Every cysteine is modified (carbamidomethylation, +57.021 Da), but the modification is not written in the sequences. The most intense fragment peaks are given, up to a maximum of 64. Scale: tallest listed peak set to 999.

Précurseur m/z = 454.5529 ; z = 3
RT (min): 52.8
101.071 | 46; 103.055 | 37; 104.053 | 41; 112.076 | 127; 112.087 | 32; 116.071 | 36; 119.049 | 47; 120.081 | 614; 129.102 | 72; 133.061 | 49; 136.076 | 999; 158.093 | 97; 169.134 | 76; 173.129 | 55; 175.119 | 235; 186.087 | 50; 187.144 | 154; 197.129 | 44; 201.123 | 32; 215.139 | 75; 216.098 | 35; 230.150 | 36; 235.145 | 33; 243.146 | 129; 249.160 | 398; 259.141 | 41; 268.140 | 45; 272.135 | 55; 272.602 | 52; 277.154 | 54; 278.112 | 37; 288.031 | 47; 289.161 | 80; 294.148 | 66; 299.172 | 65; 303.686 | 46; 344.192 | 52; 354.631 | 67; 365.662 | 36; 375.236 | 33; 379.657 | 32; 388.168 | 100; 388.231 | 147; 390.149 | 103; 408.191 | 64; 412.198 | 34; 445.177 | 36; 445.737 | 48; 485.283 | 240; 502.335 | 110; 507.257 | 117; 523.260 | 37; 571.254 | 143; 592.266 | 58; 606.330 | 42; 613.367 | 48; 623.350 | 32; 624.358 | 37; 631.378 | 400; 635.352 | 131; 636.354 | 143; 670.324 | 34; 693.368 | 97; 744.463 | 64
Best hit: NALETYVYNM[Oxidation]K
Estimated probability: 0.99
Modifications: oxidation on M10; Molecular formula: C60H92N14O20S; Calculated mass: 1360.6333 Da; Error: +2.6 ppm; Explained intensity: 28%; Cleavages seen: 6 of 10; Order taken from the database: N1-A2, E4-Y6, M10-K11
Labelled peaks: immonium M 104.053; y1-H2O 129.102; immonium Y 136.076; a2 158.093; b2 186.087; y2-CH4SO 230.150; y2 294.148; b3 299.172; y3-CH4SO 344.192; y3 408.191; y4-CH4SO 507.257; y4 571.254; y5 670.324

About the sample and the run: The sample under study is from Arabidopsis thaliana. The protease used was trypsin. The measurements used Q Exactive HF-X as the mass spectrometer and HCD for fragmentation.